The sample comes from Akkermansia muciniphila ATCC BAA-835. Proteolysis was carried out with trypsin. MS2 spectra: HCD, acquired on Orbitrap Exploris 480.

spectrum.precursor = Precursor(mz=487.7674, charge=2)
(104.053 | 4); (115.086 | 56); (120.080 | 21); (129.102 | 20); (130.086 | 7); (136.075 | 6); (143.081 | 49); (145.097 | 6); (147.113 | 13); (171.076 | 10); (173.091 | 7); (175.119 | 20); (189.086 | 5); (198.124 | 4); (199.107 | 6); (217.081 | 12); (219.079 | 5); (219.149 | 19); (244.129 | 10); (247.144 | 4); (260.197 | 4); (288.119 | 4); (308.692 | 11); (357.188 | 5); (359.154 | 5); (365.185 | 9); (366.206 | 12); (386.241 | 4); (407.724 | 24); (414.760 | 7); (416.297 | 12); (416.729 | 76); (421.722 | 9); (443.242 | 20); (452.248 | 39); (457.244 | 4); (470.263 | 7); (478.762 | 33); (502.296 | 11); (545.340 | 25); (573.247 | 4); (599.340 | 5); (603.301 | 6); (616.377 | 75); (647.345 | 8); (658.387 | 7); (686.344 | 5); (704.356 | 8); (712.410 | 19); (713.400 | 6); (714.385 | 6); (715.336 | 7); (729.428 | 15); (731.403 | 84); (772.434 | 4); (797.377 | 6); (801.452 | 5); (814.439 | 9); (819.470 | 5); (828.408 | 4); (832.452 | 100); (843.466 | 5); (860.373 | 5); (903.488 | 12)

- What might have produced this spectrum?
  AATDAERLK
Reliability: 99%

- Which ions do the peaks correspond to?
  {"832.452": "y7", "731.403": "y6", "416.729": "y7++", "616.377": "y5", "115.086": "a2", "143.081": "b2", "452.248": "y8++", "478.762": "precursor-H2O++", "545.340": "y4", "407.724": "y7-H2O++", "129.102": "y1-H2O", "443.242": "y8-H2O++", "147.113": "y1", "217.081": "TD internal", "366.206": "y6++", "903.488": "y8", "416.297": "y3", "308.692": "y5++", "244.129": "b3", "814.439": "y7-H2O", "715.336": "b7", "130.086": "y1-NH3", "173.091": "AT internal", "713.400": "y6-H2O", "145.097": "AT-CO internal", "359.154": "b4", "189.086": "TD-CO internal", "357.188": "AER internal", "260.197": "y2", "288.119": "ATD internal"}